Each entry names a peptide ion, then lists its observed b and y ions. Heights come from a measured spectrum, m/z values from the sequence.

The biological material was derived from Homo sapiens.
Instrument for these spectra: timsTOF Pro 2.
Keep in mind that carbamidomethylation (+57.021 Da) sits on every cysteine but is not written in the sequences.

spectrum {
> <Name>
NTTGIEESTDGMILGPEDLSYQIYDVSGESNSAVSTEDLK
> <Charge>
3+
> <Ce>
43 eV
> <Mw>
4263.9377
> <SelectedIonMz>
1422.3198
(375.224, 45) y3
(504.266, 8) y4
(605.314, 79) y5
(692.346, 100) y6
(862.452, 39) y8
(900.910, 88) y17(2+)
(949.484, 43) y9
(957.452, 43) y18(2+)
(1021.482, 62) y19(2+)
(1103.013, 37) y20(2+)
(1105.464, 26) b11
(1236.505, 40) b12
(1260.585, 40) y23(2+)
(1279.601, 23) y12
(1336.623, 34) y13
(1349.589, 38) b13
(1402.143, 38) y26(2+)
(1423.655, 32) y14
(1458.685, 76) y27(2+)
(1462.673, 40) b14
(1519.694, 48) b15
}

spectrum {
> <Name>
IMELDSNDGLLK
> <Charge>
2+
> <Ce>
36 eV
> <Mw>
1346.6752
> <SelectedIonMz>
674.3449
(245.132, 86) b2
(374.174, 88) b3
(430.302, 100) y4
(487.258, 35) b4
(545.329, 39) y5
(602.285, 94) b5
(659.372, 68) y6
(746.404, 41) y7
(861.431, 77) y8
(974.515, 62) y9
(975.409, 39) b9
(1103.558, 73) y10
(1234.598, 41) y11
}

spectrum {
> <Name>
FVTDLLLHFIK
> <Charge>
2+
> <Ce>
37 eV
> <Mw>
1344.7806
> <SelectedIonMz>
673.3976
(247.144, 63) b2
(463.219, 48) b4
(544.324, 100) y4
(576.303, 62) b5
(657.408, 42) y5
(689.387, 70) b6
(770.492, 45) y6
(883.576, 31) y7
(998.603, 66) y8
(1099.651, 17) y9
}

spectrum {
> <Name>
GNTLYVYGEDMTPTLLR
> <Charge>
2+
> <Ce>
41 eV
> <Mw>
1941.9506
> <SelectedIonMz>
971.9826
(273.119, 95) b3
(386.203, 68) b4
(549.267, 97) b5
(599.388, 40) y5
(648.335, 100) b6
(700.435, 49) y6
(811.398, 44) b7
(831.476, 59) y7
(868.420, 57) b8
(946.503, 52) y8
(1075.545, 60) y9
(1112.490, 44) b10
(1132.567, 45) y10
(1295.630, 86) y11
(1394.698, 38) y12
(1557.762, 61) y13
}

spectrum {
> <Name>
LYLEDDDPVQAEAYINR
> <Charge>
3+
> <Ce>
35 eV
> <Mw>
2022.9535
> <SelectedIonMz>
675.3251
(277.155, 53) b2
(390.239, 37) b3
(565.309, 7) y4
(580.807, 46) y10(2+)
(634.308, 17) b5
(636.346, 15) y5
(638.320, 100) y11(2+)
(765.389, 27) y6
(836.426, 22) y7
(864.362, 23) b7
(874.410, 8) y15(2+)
(961.415, 49) b8
(964.485, 35) y8
(1063.553, 48) y9
(1160.606, 20) y10
(1390.660, 38) y12
}

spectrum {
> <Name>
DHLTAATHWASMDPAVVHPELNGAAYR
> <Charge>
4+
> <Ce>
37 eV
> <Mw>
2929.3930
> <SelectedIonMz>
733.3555
(253.093, 62) b2
(338.182, 41) y2
(366.177, 66) b3
(409.219, 76) y3
(424.206, 77) b8(2+)
(467.225, 25) b4
(495.754, 54) y9(2+)
(517.246, 63) b9(2+)
(537.278, 60) y5
(538.262, 19) b5
(552.765, 79) b10(2+)
(564.283, 61) y10(2+)
(609.299, 49) b6
(710.347, 10) b7
(719.314, 97) b13(2+)
(747.397, 25) y14(2+)
(764.405, 52) y7
(803.359, 40) b15(2+)
(804.910, 91) y15(2+)
(847.406, 72) b8
(852.894, 75) b16(2+)
(870.430, 64) y16(2+)
(893.448, 12) y8
(949.465, 88) y18(2+)
(990.500, 62) y9
(1042.505, 100) y19(2+)
(1127.559, 38) y10
(1161.558, 70) y21(2+)
(1226.628, 22) y11
(1437.622, 44) b13
(1493.786, 32) y14
}

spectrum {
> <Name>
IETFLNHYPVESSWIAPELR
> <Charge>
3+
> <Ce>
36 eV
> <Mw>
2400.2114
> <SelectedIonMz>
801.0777
(288.203, 53) y2
(293.171, 72) y5(2+)
(491.250, 81) b4
(509.753, 100) b8(2+)
(514.298, 57) y4
(558.280, 63) b9(2+)
(585.336, 72) y5
(594.306, 19) y10(2+)
(604.334, 44) b5
(692.367, 77) y12(2+)
(698.420, 50) y6
(715.851, 81) b12(2+)
(759.367, 33) b13(2+)
(855.436, 48) b7
(884.499, 30) y7
(899.450, 9) y15(2+)
(971.531, 18) y8
(1018.499, 32) b8
(1029.526, 87) y17(2+)
(1058.563, 41) y9
(1080.050, 48) y18(2+)
(1187.605, 20) y10
(1214.620, 46) b10
(1343.663, 37) b11
(1430.695, 73) b12
}